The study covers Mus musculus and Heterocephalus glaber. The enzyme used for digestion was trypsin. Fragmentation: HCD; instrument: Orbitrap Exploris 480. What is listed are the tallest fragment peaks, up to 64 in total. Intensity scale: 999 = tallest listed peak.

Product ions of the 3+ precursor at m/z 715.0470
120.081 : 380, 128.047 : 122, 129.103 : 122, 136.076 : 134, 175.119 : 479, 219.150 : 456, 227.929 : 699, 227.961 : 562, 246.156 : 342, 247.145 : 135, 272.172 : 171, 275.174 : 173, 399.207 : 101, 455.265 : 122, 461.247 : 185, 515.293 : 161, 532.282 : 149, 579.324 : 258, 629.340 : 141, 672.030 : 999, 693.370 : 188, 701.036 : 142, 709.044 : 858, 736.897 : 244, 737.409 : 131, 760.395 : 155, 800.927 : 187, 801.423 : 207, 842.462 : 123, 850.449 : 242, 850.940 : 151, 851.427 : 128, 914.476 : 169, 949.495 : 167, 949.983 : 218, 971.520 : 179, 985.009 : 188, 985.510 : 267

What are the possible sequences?
  EGTRVQSVEQIREVASGAAR (99%)

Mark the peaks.
y19^3 (672.030) | prec-18^3 (709.044) | y1 (175.119) | y2 (246.156) | b19^2 isotope (985.510) | y11^2 (579.324) | y14^2 (736.897) | y16^2 (850.449) | y15^2 isotope (801.423) | b19^2 (985.009) | y15^2 (800.927) | y5 (461.247) | b18^2 (949.495) | y10^2 (515.293) | y8 (760.395) | y6 (532.282)